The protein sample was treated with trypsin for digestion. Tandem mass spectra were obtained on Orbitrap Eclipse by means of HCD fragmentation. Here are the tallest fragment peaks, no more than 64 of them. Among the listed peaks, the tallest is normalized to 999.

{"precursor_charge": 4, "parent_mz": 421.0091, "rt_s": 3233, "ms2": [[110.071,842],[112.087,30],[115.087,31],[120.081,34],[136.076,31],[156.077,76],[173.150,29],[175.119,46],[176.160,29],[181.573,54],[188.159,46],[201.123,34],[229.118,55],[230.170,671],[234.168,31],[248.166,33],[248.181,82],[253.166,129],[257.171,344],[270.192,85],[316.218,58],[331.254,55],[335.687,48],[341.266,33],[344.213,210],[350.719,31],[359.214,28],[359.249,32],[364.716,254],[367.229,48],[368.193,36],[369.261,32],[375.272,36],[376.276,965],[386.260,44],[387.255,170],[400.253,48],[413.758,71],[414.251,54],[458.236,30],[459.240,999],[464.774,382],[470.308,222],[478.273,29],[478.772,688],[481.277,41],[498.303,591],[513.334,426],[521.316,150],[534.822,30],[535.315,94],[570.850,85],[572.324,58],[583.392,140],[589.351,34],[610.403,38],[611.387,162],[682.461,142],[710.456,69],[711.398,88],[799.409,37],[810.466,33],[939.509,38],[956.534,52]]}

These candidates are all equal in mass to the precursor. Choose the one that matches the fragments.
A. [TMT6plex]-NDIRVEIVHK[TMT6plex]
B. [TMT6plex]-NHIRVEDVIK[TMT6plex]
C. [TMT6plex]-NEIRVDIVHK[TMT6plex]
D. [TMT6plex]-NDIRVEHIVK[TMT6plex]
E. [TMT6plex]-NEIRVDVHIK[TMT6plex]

[TMT6plex]-NDIRVEIVHK[TMT6plex], choice A.

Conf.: 99%
Peaks accounted for:
  376.276 y1
  513.334 y2
  257.171 y2(2+)
  344.213 b1
  459.240 b2
  572.324 b3
  364.716 b4(2+)
  414.251 b5(2+)
  956.534 b6
  478.772 b6(2+)
  535.315 b7(2+)
  359.249 y1-NH3
  711.398 b4-NH3
  810.466 b5-NH3
  939.509 b6-NH3
  316.218 a1
  201.123 int(DI-CO)
  229.118 int(DI)
  270.192 int(IR)
  369.261 int(IRV)
  498.303 int(IRVE)
  110.071 imm(H)
  112.087 imm(R-NH3)
  230.170 cleaved tag